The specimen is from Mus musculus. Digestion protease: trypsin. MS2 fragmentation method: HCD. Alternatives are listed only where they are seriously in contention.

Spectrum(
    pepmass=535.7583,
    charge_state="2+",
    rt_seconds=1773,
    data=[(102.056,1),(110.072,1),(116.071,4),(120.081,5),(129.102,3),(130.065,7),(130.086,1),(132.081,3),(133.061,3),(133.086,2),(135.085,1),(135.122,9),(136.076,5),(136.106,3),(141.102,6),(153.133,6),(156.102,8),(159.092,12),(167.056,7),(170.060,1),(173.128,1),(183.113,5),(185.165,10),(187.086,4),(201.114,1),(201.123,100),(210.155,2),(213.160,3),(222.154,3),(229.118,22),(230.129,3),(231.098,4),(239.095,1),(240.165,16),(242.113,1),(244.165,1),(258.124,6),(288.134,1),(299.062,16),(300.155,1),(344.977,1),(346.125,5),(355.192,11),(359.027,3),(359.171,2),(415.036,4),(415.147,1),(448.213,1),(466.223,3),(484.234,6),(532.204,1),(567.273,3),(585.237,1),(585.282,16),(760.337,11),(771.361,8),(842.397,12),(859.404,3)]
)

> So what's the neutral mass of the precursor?
1069.502 Da, calculated as (m/z − 1.00728) × 2.

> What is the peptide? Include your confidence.
1. DIAWTEDSK[Label:13C(6)] - almost certain

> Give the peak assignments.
{"153.133": "y1", "240.165": "y2", "355.192": "y3", "484.234": "y4", "585.282": "y5", "771.361": "y6", "842.397": "y7", "229.118": "b2", "300.155": "b3", "135.122": "y1-H2O", "136.106": "y1-NH3", "222.154": "y2-H2O", "466.223": "y4-H2O", "567.273": "y5-H2O", "201.123": "a2", "230.129": "internal AW-CO", "231.098": "internal TE", "258.124": "internal AW", "288.134": "internal WT", "346.125": "internal TED", "359.171": "internal AWT", "532.204": "internal WTED", "102.056": "imm(E)", "159.092": "imm(W)"}

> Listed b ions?
b2 and b3.

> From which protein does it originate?
WD repeat-containing protein 1 (Wdr1, O88342), residues 107 to 115.

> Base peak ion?
m/z 201.123, ion a2, the first 2 residues (DI), charge 1+, minus CO.

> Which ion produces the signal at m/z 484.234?
The ion y4 accounts for m/z 484.234: the last 4 residues (EDSK), charge 1+.